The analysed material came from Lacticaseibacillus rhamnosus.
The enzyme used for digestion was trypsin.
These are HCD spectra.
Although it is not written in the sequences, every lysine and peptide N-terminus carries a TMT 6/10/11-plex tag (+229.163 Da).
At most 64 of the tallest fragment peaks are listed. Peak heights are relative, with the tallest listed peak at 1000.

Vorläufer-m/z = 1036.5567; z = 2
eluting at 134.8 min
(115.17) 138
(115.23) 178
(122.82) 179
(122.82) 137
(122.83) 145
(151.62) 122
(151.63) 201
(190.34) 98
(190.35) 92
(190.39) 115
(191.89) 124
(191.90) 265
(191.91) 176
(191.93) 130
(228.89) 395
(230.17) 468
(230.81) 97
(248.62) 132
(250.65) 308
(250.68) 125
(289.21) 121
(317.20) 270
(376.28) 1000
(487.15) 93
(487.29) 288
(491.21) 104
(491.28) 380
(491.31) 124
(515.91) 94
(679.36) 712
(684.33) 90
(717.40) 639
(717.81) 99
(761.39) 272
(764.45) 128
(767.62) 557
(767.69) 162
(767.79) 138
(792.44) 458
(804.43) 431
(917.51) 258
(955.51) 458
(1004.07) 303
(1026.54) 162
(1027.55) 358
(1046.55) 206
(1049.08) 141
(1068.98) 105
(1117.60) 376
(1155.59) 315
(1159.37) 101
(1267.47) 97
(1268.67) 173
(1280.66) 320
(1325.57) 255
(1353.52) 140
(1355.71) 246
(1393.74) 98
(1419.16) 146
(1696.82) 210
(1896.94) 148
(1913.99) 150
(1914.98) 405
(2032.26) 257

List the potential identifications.
- SFSQLYAELSPEDK, very high

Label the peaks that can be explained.
230.17 → intact tag
289.21 → a1
317.20 → b1
376.28 → y1
679.36 → b4
717.40 → y4
764.45 → a5
792.44 → b5
804.43 → y5
917.51 → y6
955.51 → b6
1026.54 → b7
1027.55 → precursor-H2O^2
1046.55 → y7
1117.60 → y8
1155.59 → b8
1268.67 → b9
1280.66 → y9
1355.71 → b10
1393.74 → y10
1696.82 → b13

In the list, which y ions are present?
y1, y4, y5, y6, y7, y8, y9 and y10.

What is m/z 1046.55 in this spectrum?
What appears at m/z 1046.55 is y7, namely the last 7 residues (ELSPEDK), charge 1+.

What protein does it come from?
Uncharacterized protein (CYJ91_12020, A0AAP8IY47), residues 82 to 95; number of other genes with the same peptide: 1.

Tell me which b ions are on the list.
b1, b4, b5, b6, b7, b8, b9, b10 and b13.